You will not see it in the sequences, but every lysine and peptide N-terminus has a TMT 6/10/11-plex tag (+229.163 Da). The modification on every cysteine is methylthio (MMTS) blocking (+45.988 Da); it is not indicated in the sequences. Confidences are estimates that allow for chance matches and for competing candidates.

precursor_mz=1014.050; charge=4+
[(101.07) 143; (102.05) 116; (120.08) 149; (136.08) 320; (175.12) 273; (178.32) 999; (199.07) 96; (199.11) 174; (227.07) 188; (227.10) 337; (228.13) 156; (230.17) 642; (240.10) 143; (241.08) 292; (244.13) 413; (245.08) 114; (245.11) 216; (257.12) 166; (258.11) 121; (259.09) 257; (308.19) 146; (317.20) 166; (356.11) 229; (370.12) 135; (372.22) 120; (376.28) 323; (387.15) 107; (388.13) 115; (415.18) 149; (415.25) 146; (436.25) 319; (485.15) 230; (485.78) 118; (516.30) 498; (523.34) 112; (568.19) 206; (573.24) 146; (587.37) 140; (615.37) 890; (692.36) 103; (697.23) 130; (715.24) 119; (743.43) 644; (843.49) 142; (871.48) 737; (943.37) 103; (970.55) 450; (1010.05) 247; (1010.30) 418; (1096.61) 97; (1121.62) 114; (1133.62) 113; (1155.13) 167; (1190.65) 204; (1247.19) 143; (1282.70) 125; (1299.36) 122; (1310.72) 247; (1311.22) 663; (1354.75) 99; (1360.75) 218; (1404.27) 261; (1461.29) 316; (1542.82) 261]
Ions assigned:
175.12 y1 +R
692.36 y5
1310.72 y18++
415.25 b2 +GQ
516.30 b3 +T
615.37 b4 +V
743.43 b5 +Q
871.48 b6 +Q
970.55 b7 +V
1133.62 b8 +Y
1542.82 b22-NH3++
587.37 a4
843.49 a6
228.13 internal VGA
244.13 internal SVG
101.07 imm. Q
102.05 imm. E
120.08 imm. F
136.08 imm. Y
230.17 intact tag
1311.22 y18++ 13C
Match: GQTVQQVYNSVGALAKSMYEKMFLWMVTR (confidence 0.90)
Modified residues: only the fixed ones; Calculated mass: 4052.1658 Da; Intensity explained: 46%; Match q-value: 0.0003; Taxon: Mus musculus; Measured neutral mass: 4052.171 Da

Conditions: Origin (species): Mus musculus. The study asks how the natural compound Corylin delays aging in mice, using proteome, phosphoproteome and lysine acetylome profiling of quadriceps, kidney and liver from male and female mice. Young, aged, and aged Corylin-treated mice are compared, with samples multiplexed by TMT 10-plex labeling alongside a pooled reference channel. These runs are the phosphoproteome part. The digesting enzyme was trypsin. The spectra were recorded on Orbitrap Fusion Lumos.